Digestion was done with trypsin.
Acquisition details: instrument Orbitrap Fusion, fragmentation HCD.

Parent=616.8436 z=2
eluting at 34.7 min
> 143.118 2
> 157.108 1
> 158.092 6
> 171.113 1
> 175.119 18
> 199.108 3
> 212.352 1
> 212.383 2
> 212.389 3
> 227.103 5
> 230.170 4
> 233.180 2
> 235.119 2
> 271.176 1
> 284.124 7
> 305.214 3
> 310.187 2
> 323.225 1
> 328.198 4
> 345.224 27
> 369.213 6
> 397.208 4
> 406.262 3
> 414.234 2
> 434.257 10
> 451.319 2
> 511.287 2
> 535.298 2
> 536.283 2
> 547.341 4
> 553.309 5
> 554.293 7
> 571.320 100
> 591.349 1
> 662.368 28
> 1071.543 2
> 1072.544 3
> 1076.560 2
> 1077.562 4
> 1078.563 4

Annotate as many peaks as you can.
y1 (175.119) | y3 (345.224) | y5 (571.320) | b1 (434.257) | b2 (547.341) | b3 (662.368) | y1-18 (157.108) | y1-17 (158.092) | y2-17 (271.176) | y3-17 (328.198) | y5-18 (553.309) | y5-17 (554.293) | a1 (406.262) | internal GL-28 (143.118) | internal GL (171.113) | internal PE-28 (199.108) | internal PE (227.103) | internal PEG (284.124) | internal PEGL (397.208) | tag ion (305.214)

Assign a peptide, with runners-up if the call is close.
[TMTpro]-ELDPEGLR
Conf.: very high, 98%

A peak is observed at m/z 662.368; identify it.
The identity of the m/z 662.368 peak is b3: the first 3 residues (ELD), charge 1+.

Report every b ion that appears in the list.
b1, b2 and b3.

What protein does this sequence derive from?
Protein OS-9 (Os9, Q5RKH6), residues 473 to 480 (not unique: other genes encoding it, 1).